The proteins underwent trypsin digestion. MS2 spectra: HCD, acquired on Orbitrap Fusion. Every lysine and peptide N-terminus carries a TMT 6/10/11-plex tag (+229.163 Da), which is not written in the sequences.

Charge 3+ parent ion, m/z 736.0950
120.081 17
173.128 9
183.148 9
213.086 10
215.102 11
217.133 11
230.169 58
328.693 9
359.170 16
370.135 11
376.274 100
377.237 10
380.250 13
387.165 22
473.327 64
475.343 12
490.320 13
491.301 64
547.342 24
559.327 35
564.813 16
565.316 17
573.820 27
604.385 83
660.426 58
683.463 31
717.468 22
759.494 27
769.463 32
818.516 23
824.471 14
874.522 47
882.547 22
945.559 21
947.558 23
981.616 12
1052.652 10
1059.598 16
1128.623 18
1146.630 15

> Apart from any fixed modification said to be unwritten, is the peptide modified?
Modifications to report: none.

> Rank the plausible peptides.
{"FIGLVDANSIETLIDK": 0.99}

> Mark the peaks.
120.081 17 immonium F
173.128 9 n/a
183.148 9 n/a
213.086 10 n/a
215.102 11 int VD
217.133 11 n/a
230.169 58 whole tag
328.693 9 n/a
359.170 16 n/a
370.135 11 n/a
376.274 100 y1
377.237 10 b1
380.250 13 n/a
387.165 22 n/a
473.327 64 n/a
475.343 12 n/a
490.320 13 b2
491.301 64 y2
547.342 24 b3
559.327 35 n/a
564.813 16 n/a
565.316 17 n/a
573.820 27 n/a
604.385 83 y3
660.426 58 b4
683.463 31 n/a
717.468 22 y4
759.494 27 b5
769.463 32 n/a
818.516 23 y5
824.471 14 n/a
874.522 47 b6
882.547 22 n/a
945.559 21 b7
947.558 23 y6
981.616 12 n/a
1052.652 10 n/a
1059.598 16 b8
1128.623 18 b9-H2O
1146.630 15 b9

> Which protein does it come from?
EG:132E8.3 protein (Dmel\CG3719, O76877), residues 136 to 151.

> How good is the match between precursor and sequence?
Error -1.4 ppm vs. calculated m/z 736.0960.